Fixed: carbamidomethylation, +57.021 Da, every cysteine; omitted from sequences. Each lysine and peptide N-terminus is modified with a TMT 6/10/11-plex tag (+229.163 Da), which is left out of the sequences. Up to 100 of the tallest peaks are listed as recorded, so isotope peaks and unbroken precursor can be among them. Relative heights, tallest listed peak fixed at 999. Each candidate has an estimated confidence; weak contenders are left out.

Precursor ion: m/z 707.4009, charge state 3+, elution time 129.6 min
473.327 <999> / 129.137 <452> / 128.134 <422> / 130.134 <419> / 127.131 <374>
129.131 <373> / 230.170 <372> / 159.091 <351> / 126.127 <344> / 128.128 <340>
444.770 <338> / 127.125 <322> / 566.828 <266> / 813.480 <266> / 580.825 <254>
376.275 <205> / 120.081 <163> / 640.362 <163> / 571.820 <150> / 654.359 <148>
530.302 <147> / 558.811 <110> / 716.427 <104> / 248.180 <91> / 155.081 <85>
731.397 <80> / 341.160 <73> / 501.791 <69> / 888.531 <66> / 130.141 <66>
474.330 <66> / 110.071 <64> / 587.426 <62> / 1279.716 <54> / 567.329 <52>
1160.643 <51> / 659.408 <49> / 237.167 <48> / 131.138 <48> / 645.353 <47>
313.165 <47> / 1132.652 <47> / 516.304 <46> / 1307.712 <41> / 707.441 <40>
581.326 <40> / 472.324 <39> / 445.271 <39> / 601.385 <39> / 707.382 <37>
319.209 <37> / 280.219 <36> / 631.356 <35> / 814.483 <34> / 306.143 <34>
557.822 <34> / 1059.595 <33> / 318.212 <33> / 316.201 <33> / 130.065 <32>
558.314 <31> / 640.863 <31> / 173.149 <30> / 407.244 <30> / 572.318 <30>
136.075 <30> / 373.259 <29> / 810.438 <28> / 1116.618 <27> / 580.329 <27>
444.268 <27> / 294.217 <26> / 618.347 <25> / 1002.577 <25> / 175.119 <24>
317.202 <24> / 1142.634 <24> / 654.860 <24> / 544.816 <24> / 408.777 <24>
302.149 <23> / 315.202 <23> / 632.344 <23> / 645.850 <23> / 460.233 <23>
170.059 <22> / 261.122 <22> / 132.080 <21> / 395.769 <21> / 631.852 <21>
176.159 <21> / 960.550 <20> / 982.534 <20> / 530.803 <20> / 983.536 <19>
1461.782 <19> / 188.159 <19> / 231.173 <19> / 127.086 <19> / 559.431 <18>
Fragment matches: 120.081 -> imm(F) | 126.127 -> reporter | 127.086 -> internal PG-CO | 127.125 -> reporter | 127.131 -> reporter | 128.128 -> reporter | 128.134 -> reporter | 129.131 -> reporter | 129.137 -> reporter | 130.134 -> reporter | 130.141 -> reporter | 131.138 -> reporter | 155.081 -> internal PG | 159.091 -> imm(W) | 230.170 -> cleaved tag | 231.173 -> cleaved tag+i | 237.167 -> y2^2 | 294.217 -> b1^2 | 302.149 -> internal FPG | 306.143 -> internal GTF | 341.160 -> internal PGW | 376.275 -> y1 | 407.244 -> y5^2 | 444.770 -> b3^2 | 445.271 -> b3^2+i | 473.327 -> y2 | 474.330 -> y2+i | 501.791 -> b4^2 | 530.302 -> b5^2 | 530.803 -> b5^2+i | 559.431 -> a1 | 571.820 -> b6-H2O^2 | 572.318 -> b6-H2O^2+i | 580.825 -> b6^2 | 581.326 -> b6^2+i | 587.426 -> b1 | 645.353 -> b7-H2O^2 | 645.850 -> b7-H2O^2+i | 654.359 -> b7^2 | 654.860 -> b7^2+i | 659.408 -> y3 | 716.427 -> y4 | 731.397 -> b9^2 | 813.480 -> y5 | 814.483 -> y5+i | 888.531 -> b3 | 960.550 -> y6 | 1002.577 -> b4 | 1059.595 -> b5 | 1132.652 -> a6 | 1142.634 -> b6-H2O | 1160.643 -> b6 | 1279.716 -> a7 | 1307.712 -> b7 | 1461.782 -> b9
Likeliest peptide: KWDNGTFPGWPK 99%
PTMs: only the fixed ones
Formula: C93[13C]12H153N20[15N]3O23
Intensity explained: 81%
Organism: Mus musculus
Order not shown by the fragments: W2-D3

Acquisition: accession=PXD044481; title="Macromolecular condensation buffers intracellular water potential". Species sampled: Mus musculus. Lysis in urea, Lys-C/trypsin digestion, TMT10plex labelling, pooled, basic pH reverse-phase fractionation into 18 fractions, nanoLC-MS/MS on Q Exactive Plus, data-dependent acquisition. The protease here was trypsin. Fragmentation: HCD.